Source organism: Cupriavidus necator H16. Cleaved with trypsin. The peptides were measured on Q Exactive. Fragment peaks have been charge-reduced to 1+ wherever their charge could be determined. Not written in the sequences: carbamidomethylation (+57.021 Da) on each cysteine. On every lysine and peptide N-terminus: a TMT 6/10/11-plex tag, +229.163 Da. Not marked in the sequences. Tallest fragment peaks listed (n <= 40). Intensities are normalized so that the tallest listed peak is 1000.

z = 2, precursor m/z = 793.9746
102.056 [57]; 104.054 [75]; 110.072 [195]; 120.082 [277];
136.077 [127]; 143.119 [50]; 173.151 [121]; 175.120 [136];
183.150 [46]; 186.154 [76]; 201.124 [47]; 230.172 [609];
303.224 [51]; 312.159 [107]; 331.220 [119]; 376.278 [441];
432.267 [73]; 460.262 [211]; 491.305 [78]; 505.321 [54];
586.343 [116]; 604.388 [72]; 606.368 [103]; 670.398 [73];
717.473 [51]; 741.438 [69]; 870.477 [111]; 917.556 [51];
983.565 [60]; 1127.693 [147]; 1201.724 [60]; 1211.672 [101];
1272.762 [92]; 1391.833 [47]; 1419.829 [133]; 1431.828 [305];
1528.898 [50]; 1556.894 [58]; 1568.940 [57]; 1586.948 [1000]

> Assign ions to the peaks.
376.278 is y1; 491.305 is y2; 604.388 is y3; 717.473 is y4; 917.556 is y6; 1127.693 is y8; 331.220 is b1; 460.262 is b2; 670.398 is b4; 741.438 is b5; 870.477 is b6; 983.565 is b7; 1211.672 is b9; 303.224 is a1; 432.267 is a2; 1586.948 is p; 102.056 is E immonium; 230.172 is intact tag

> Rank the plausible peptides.
  TEPLAELLDK, 99%

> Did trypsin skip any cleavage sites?
Count: 0.

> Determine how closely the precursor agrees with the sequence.
A theoretical m/z of 793.9739 puts the error at +0.9 ppm.